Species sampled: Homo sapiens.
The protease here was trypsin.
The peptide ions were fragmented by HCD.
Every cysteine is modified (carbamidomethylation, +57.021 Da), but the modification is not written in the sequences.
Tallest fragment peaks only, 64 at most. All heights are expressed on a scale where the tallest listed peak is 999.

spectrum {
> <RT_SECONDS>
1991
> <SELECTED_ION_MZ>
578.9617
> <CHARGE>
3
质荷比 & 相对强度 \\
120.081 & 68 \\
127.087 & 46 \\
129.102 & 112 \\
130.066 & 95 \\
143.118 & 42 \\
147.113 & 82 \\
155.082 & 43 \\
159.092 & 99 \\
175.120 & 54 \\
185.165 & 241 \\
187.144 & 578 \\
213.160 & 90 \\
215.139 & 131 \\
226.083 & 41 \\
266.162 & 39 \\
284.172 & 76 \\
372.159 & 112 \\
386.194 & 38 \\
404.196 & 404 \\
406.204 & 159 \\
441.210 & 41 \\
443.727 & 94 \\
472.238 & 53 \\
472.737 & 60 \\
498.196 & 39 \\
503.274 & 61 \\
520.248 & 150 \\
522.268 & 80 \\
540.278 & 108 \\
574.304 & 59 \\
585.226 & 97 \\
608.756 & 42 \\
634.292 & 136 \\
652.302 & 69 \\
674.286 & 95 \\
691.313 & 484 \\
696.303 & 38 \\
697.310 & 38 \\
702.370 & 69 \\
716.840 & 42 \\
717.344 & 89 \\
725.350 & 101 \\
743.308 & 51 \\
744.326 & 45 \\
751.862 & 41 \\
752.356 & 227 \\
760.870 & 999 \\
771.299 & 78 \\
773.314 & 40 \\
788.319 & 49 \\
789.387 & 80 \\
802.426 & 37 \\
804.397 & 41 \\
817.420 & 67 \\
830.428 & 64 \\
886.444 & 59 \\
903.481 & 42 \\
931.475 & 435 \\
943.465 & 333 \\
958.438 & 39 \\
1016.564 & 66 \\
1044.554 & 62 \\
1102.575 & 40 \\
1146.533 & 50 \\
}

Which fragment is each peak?
175.12 y1; 406.20 y4; 520.25 y5; 634.29 y6; 691.31 y7; 804.40 y8; 1146.53 y14; 725.35 y16++; 760.87 y17++; 215.14 b2; 931.48 b11; 1044.55 b12; 674.29 y7-NH3; 958.44 y11-NH3; 716.84 y16-NH3++; 751.86 y17-H2O++; 752.36 y17-NH3++; 187.14 a2; 903.48 a11; 1016.56 a12; 120.08 F immonium

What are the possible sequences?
{"TLAFRGGGGGGLGNNGSSR": 0.99}

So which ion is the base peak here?
m/z 760.870, ion y17++, the last 17 residues (AFRGGGGGGLGNNGSSR), charge 2+.